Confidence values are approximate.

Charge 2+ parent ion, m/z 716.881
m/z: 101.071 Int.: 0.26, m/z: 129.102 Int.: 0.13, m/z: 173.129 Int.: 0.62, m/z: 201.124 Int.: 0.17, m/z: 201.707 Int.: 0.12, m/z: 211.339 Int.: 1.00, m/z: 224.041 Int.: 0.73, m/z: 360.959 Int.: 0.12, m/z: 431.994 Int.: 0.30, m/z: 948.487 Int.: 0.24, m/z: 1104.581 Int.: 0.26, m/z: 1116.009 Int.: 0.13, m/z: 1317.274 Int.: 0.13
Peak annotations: 948.487 -> y8; 1104.581 -> y10 +GV; 201.124 -> b2 +SL; 129.102 -> y1-H2O; 173.129 -> a2; 101.071 -> immonium Q
Putative IDs:
* SLQGVTGRPDFQK, probable, 90%
Mods: none; Calculated monoisotopic mass: 1431.7470 Da; Matched intensity: 40%; Source protein: Replicative helicase loader DnaI (dnaI, P06567); Measured neutral mass: 1431.747 Da

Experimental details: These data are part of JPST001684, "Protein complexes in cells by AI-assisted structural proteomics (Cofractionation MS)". The biological source of the sample is Bacillus subtilis subsp. subtilis str. 168. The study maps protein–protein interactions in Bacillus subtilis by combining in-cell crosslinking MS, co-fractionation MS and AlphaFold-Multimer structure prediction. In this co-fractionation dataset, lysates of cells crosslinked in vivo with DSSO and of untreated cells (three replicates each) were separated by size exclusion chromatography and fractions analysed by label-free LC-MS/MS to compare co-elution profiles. Recorded for this sample: strain: 168. Peptides were generated by digestion with trypsin. The mass spectrometer used for acquisition was Q Exactive.